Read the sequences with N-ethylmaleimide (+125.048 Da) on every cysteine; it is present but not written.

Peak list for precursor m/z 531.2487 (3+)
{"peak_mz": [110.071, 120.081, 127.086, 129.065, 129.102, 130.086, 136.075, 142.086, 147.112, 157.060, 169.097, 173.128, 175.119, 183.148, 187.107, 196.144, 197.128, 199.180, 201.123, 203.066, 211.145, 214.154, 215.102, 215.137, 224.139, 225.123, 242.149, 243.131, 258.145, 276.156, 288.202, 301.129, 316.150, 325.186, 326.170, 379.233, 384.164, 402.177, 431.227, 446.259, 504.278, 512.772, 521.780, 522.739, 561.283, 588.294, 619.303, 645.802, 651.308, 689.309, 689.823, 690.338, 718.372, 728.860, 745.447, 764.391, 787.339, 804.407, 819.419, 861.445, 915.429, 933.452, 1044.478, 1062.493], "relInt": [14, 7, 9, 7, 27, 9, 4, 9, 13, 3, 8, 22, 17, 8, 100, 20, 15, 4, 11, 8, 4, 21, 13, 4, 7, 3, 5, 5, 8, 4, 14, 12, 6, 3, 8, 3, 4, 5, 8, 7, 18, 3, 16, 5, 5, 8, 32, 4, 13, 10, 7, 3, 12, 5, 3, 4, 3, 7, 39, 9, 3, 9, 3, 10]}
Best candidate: DVSDIEEDKDGIEK
Assignment confidence: confident, 99%
Chemical formula: C65H106N16O30
Monoisotopic mass: 1590.7261 Da
Precursor mass error: -1.1 ppm
Explained intensity: 35%
Cleavages seen: 10 of 13
Source protein: Hexokinase-2 (Hk2, P27881)
Location: 338-351
Order not shown by the fragments: D1-V2, D8-K9, G11-I12
Ions assigned:
m/z 129.102: y1-H2O
m/z 130.086: y1-NH3
m/z 147.112: y1
m/z 187.107: a2
m/z 215.102: b2
m/z 258.145: y2-H2O
m/z 276.156: y2
m/z 316.150: int SDI
m/z 446.259: y4
m/z 522.739: y9-H2O++
m/z 561.283: y5
m/z 588.294: y10++
m/z 645.802: y11++
m/z 804.407: y7
m/z 915.429: y8-H2O
m/z 933.452: y8
m/z 1044.478: y9-H2O
m/z 1062.493: y9

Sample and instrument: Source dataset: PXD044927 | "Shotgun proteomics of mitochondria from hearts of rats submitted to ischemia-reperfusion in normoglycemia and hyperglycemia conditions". Source species: Rattus norvegicus. Sample conditions: material: cardiac mitochondria; treatment: ex vivo ischemia-reperfusion; medium: hyperglycemic Krebs-Henseleit buffer. Proteins were proteolysed with trypsin. Instrument: Q Exactive HF.